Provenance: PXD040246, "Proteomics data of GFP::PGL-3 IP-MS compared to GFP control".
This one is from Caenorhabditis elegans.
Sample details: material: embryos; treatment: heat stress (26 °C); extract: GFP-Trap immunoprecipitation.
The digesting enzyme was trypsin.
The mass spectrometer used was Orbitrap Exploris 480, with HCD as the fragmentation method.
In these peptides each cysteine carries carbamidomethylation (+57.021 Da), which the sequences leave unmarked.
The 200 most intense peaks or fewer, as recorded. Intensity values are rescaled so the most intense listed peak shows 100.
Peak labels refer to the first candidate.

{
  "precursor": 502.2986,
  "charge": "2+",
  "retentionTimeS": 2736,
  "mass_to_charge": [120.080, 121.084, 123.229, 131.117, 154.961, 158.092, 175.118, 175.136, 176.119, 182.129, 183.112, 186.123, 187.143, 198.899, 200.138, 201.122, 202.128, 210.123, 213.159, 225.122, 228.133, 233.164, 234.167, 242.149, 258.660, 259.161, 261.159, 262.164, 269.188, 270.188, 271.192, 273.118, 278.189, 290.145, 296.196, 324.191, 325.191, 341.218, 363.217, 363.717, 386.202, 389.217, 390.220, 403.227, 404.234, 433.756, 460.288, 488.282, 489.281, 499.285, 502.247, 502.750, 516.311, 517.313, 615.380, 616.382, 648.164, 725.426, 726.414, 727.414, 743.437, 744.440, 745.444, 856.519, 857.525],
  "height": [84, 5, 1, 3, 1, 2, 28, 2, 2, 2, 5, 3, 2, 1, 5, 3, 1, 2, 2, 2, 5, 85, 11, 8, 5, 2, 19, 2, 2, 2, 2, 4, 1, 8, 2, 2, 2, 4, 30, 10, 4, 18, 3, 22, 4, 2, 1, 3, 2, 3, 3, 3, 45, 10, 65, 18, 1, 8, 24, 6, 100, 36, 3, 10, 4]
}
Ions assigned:
175.118 y1
290.145 y2
403.227 y3
516.311 y4
258.660 y4^2
615.380 y5
743.437 y6
856.519 y7
261.159 b2
389.217 b3
488.282 b4
158.092 y1-NH3
273.118 y2-NH3
386.202 y3-NH3
499.285 y4-NH3
725.426 y6-H2O
726.414 y6-NH3
363.217 y6-H2O^2
233.164 a2
460.288 a4
200.138 int. QV-CO
213.159 int. VI
228.133 int. QV
242.149 int. LQ
341.218 int. LQV
120.080 immonium F
121.084 immonium F M+1
176.119 y1 M+1
234.167 a2 M+1
259.161 y4^2 M+1
262.164 b2 M+1
363.717 y6-H2O^2 M+1
390.220 b3 M+1
404.234 y3 M+1
489.281 b4 M+1
517.313 y4 M+1
616.382 y5 M+1
727.414 y6-NH3 M+1
744.440 y6 M+1
745.444 y6 M+2
857.525 y7 M+1
Best candidate: FLQVILDR (confidence 99%)
PTMs: none
Chemical formula: C47H78N12O12
Precursor mass error: -3.6 ppm
Intensity explained: 94%
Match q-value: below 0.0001
Protein: Wings apart-like protein homolog 1 (wapl-1, H2L0H5)
Taxon: Caenorhabditis elegans
Observed mass: 1002.583 Da
Residues whose order the peaks leave open: none